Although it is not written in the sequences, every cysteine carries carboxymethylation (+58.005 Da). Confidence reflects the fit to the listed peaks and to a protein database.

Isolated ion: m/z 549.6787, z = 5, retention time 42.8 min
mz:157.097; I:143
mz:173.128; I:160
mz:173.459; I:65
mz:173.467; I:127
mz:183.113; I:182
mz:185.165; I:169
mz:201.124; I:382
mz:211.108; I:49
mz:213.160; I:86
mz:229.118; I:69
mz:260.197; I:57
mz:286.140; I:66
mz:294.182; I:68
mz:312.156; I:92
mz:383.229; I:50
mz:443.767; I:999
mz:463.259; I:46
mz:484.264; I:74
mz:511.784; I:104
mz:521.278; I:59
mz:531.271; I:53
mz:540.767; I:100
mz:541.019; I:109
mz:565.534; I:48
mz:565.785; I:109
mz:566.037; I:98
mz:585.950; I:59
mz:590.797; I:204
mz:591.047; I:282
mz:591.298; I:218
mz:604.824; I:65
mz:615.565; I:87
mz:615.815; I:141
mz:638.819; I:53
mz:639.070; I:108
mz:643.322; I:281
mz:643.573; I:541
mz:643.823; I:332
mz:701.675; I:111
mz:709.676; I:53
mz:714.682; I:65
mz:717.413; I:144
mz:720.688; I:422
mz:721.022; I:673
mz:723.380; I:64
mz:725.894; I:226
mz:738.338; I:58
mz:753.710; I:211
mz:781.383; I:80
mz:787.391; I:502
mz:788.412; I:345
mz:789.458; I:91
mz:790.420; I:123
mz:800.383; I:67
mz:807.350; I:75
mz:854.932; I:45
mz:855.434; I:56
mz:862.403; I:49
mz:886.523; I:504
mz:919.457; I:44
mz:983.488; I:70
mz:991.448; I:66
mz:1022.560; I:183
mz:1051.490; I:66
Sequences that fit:
1) GVEVTVGHEQEEGGKWPHAGTAEVIK - 0.99
Elemental formula: C120H186N34O40
Calculated mass: 2743.3566 Da
Mass error: +0.2 ppm
Explained intensity: 32%
Backbone bonds with an ion: 15 of 25
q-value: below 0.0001
Observed mass: 2743.357 Da
Labelled peaks:
| m/z | ion |
|---|---|
| 157.097 | b2 |
| 260.197 | y2 |
| 286.140 | b3 |
| 463.259 | y9++ |
| 484.264 | y14+++ |
| 511.784 | y10++ |
| 604.824 | y11++ |
| 701.675 | y19+++ |
| 717.413 | y7 |
| 720.688 | y20+++ |
| 721.022 | y20+++ 13C |
| 725.894 | y14++ |
| 753.710 | y21+++ |
| 787.391 | y22+++ |
| 790.420 | y15++ |
| 854.932 | y16++ |
| 855.434 | y16++ 13C |
| 983.488 | y18++ |
| 1022.560 | y10 |

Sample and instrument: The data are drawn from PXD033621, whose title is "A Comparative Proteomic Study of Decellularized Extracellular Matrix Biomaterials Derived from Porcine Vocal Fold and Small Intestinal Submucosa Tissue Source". The sample was prepared from Sus scrofa. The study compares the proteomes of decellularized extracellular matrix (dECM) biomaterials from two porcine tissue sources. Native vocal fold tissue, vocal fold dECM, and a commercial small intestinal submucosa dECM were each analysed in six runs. Recorded for this sample: material: vocal fold; treatment: native (not decellularized). The digesting enzyme was trypsin. For these measurements the instrument was Orbitrap Fusion.